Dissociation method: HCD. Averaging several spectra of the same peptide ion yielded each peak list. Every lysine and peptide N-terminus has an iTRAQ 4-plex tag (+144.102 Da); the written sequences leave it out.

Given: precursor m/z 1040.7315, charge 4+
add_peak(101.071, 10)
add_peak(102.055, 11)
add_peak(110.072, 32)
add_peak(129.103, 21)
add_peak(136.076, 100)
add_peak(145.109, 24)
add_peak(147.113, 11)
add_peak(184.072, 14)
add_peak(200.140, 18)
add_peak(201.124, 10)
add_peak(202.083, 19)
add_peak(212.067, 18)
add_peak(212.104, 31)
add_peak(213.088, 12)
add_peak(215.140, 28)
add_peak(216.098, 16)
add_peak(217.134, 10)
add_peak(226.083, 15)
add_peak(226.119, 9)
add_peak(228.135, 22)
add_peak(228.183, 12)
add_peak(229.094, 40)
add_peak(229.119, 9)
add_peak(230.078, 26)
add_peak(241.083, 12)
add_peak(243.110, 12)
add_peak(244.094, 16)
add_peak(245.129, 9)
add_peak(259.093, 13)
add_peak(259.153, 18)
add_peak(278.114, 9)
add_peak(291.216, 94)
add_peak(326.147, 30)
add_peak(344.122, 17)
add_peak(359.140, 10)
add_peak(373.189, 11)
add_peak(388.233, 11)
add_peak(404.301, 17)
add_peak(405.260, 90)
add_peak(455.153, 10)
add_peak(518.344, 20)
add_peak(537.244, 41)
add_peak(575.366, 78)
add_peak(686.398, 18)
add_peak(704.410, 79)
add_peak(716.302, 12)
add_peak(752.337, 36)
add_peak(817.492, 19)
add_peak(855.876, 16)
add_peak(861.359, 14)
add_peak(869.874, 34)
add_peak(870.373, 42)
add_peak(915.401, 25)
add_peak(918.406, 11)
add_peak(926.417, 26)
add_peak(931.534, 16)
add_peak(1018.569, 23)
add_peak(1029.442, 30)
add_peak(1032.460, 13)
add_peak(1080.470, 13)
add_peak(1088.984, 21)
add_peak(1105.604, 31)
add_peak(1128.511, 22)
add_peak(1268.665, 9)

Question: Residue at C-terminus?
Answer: The residue is lysine (K).

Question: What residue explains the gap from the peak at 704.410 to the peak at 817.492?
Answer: The two peaks differ by 113.082; this matches leucine or isoleucine (L/I), residue mass 113.084.

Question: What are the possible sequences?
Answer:
* NYDTNYNVNNNMHIPNNPFQNNDYSSNIEGINK - 99%

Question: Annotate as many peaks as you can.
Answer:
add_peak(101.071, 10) imm. Q
add_peak(102.055, 11) imm. E
add_peak(110.072, 32) imm. H
add_peak(129.103, 21) none
add_peak(136.076, 100) imm. Y
add_peak(145.109, 24) intact tag
add_peak(147.113, 11) none
add_peak(184.072, 14) SN-H2O internal
add_peak(200.140, 18) NI-CO internal
add_peak(201.124, 10) none
add_peak(202.083, 19) SN internal
add_peak(212.067, 18) none
add_peak(212.104, 31) PN internal
add_peak(213.088, 12) none
add_peak(215.140, 28) none
add_peak(216.098, 16) TN internal
add_peak(217.134, 10) PF-CO internal
add_peak(226.083, 15) none
add_peak(226.119, 9) none
add_peak(228.135, 22) NI internal
add_peak(228.183, 12) none
add_peak(229.094, 40) NN internal
add_peak(229.119, 9) none
add_peak(230.078, 26) ND internal
add_peak(241.083, 12) none
add_peak(243.110, 12) QN internal
add_peak(244.094, 16) none
add_peak(245.129, 9) PF internal
add_peak(259.093, 13) none
add_peak(259.153, 18) b1
add_peak(278.114, 9) NY internal
add_peak(291.216, 94) y1
add_peak(326.147, 30) PNN internal
add_peak(344.122, 17) NND internal
add_peak(359.140, 10) none
add_peak(373.189, 11) PFQ internal
add_peak(388.233, 11) y2-NH3
add_peak(404.301, 17) none
add_peak(405.260, 90) y2
add_peak(455.153, 10) none
add_peak(518.344, 20) y3
add_peak(537.244, 41) b3
add_peak(575.366, 78) y4
add_peak(686.398, 18) y5-H2O
add_peak(704.410, 79) y5
add_peak(716.302, 12) PFQNND internal
add_peak(752.337, 36) b5
add_peak(817.492, 19) y6
add_peak(855.876, 16) none
add_peak(861.359, 14) b13-NH3++
add_peak(869.874, 34) b13++
add_peak(870.373, 42) b13++ isotope
add_peak(915.401, 25) b6
add_peak(918.406, 11) none
add_peak(926.417, 26) b14++
add_peak(931.534, 16) y7
add_peak(1018.569, 23) y8
add_peak(1029.442, 30) b7
add_peak(1032.460, 13) none
add_peak(1080.470, 13) b17-NH3++
add_peak(1088.984, 21) b17++
add_peak(1105.604, 31) y9
add_peak(1128.511, 22) b8
add_peak(1268.665, 9) y10

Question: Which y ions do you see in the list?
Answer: y1, y2, y3, y4, y5, y6, y7, y8, y9 and y10.

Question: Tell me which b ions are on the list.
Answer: b1, b3, b5, b6, b7, b8, b13, b14 and b17.

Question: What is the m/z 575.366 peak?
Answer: You are looking at y4 at m/z 575.366, which corresponds to the last 4 residues (GINK), charge 1+.